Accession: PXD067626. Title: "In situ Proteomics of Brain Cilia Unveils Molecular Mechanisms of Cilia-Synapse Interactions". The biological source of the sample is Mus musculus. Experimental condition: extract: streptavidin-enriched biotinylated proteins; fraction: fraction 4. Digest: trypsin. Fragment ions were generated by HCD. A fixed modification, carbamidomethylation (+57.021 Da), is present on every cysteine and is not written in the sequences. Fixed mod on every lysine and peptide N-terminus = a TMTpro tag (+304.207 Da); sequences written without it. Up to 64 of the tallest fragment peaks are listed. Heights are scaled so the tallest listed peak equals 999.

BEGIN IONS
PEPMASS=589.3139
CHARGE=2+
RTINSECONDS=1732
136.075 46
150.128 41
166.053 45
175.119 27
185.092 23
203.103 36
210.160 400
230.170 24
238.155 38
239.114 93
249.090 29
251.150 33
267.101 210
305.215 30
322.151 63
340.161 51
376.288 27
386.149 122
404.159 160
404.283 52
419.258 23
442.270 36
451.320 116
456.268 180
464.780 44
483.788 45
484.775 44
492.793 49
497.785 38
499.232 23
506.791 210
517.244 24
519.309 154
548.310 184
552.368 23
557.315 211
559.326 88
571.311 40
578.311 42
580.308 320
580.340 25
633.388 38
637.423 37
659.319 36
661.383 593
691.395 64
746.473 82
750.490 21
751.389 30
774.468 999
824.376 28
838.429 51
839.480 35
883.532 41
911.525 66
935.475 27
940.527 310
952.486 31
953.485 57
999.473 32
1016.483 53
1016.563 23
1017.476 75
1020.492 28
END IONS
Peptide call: VDAALHTM[Oxidation]
Confidence: 0.99
Runners-up: none close
Chemical formula: C44[13C]7H85N11[15N]2O16S | Calculated mass: 1176.6133 Da | Mass error: -0.1 ppm | Intensity explained: 63% | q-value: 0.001 | Organism: Mus musculus | Termini: one end was not made by the enzyme
Fragment annotation: 774.47 b5, 661.38 b4, 580.31 parent-H2O++, 557.32 parent-CH4SO++, 267.10 y2, 506.79 b7++, 456.27 b6++, 404.16 y3, 519.31 b2, 386.15 y3-H2O, 239.11 HT internal, 746.47 a5, 911.53 b6, 404.28 b1, 340.16 y3-CH4SO, 166.05 y1, 883.53 a6, 633.39 a4, 497.79 b7-H2O++, 659.32 y6, 203.10 y2-CH4SO, 251.15 LH internal, 305.22 tag ion, 249.09 y2-H2O, 376.29 a1, 517.24 y4, 499.23 y4-H2O